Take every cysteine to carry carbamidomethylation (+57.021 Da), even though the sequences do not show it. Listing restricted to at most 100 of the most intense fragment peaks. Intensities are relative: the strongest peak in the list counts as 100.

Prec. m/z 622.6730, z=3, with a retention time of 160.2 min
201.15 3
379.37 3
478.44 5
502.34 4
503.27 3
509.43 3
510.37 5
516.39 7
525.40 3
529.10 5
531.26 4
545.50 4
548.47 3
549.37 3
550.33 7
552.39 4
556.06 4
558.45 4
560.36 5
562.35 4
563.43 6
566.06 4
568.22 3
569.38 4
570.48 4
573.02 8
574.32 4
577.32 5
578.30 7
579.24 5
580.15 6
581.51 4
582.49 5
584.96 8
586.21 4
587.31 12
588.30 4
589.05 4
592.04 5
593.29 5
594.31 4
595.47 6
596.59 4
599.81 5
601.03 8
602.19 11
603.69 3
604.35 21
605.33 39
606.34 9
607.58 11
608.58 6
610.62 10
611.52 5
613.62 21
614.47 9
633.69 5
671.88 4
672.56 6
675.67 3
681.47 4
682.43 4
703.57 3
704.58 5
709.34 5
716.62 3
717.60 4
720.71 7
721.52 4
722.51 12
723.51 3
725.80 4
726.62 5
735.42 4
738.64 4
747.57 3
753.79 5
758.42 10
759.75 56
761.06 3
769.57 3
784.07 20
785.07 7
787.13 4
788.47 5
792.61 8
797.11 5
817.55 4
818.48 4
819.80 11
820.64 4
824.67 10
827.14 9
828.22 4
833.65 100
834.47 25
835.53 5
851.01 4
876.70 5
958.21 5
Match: SIVDTLRDMLDFSILK
P(correct): 99%
Calculated monoisotopic mass: 1864.9968 Da | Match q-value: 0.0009 | Precursor neutral mass: 1864.997 Da | Residues the ladder does not order: S1-I2, D4-L10, F12-K16
Matched peaks: 833.65 is y14^2, 784.07 is y13^2, 722.51 is y6, 607.58 is y5, 824.67 is y14-H2O^2, 610.62 is y10-H2O^2, 608.58 is y5 13C, 723.51 is y6 13C, 201.15 is b2

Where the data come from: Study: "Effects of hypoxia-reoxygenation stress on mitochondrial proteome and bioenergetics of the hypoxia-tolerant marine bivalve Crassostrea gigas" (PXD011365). Material from Magallana gigas was analysed. Conditions of this sample: material: gill mitochondria; extract: phosphoprotein-enriched mitochondrial proteins. Proteolysis was carried out with trypsin. The data were collected using CID fragmentation. Fragment m/z values are accurate only to about 0.5.